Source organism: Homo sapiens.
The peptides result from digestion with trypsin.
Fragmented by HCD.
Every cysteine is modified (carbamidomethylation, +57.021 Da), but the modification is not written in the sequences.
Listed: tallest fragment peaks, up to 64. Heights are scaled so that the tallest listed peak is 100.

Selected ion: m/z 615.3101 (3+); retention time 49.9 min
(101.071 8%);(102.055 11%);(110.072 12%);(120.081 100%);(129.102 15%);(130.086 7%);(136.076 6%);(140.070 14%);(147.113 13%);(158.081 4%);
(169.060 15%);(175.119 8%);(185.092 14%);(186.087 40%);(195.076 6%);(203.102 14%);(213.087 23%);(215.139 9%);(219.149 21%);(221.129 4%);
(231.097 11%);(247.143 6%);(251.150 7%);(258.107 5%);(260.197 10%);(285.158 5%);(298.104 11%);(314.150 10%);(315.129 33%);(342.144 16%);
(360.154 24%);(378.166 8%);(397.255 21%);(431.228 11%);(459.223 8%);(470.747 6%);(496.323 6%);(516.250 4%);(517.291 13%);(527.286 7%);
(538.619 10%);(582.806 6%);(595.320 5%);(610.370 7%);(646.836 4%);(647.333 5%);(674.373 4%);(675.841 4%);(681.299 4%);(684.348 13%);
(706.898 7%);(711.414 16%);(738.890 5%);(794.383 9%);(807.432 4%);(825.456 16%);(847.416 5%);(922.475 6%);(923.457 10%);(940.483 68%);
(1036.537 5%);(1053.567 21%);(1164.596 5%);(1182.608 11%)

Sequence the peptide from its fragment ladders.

The precursor ion at m/z 615.3101 carries charge 3+, so its neutral mass is 1842.908 Da.

From a start of water plus a proton (19.018), the y ions read from the C-terminal end:
y1 147.113: +128.095 = K
y2 260.197: +113.084 = L/I
y3 397.255: +137.058 = H
y4 496.323: +99.068 = V
y5 610.370: +114.047 = N
y6 711.414: +101.044 = T
y7 825.456: +114.042 = N
y8 940.483: +115.027 = perhaps D
y9 1053.567: +113.084 = L/I
y10 1182.608: +129.041 = E
Mass difference, last y ion to MH+: 661.31 = a gap, left open

b ladder from the N-terminus, baseline proton = 1.007:
b2 231.097: +230.090 = maybe E + T, or M + V; order not shown
b3 378.166: +147.069 = F

b 378.166 plus y 1182.608 differs from the neutral mass plus two protons by 284.15 = maybe Q + R; order not shown

So far the sequence reads {230.090}F{284.15}EL{115.027}NTNVHLK, with masses in place of the unread parts. Mass does not tell L from I, so L stands for either.

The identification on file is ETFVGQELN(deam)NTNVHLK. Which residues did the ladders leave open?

230.090: ET, 230.090 by calculation
284.15: VGQ, 284.148 by calculation
115.027: N(deam), 115.027 by calculation
Its calculated mass is 1842.911 Da, and the precursor gives 1842.908.

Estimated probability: 0.95
Labelled peaks: 147.113 = y1, 260.197 = y2, 397.255 = y3, 496.323 = y4, 610.370 = y5, 711.414 = y6, 825.456 = y7, 940.483 = y8, 470.747 = y8++, 1053.567 = y9, 527.286 = y9++, 1182.608 = y10, 684.348 = y12++, 231.097 = b2, 378.166 = b3, 129.102 = y1-H2O, 130.086 = y1-NH3, 922.475 = y8-H2O, 923.457 = y8-NH3, 1036.537 = y9-NH3, 1164.596 = y10-H2O, 582.806 = y10-H2O++, 646.836 = y11-H2O++, 675.841 = y12-NH3++, 213.087 = b2-H2O, 360.154 = b3-H2O, 459.223 = b4-H2O, 516.250 = b5-H2O, 102.055 = a1, 203.102 = a2, 186.087 = int(GQ), 219.149 = int(FV-CO), 247.143 = int(FV), 251.150 = int(HL), 258.107 = int(QE), 285.158 = int(VGQ), 315.129 = int(GQE), 101.071 = immonium Q, 110.072 = immonium H, 120.081 = immonium F, 647.333 = y11-H2O++ isotope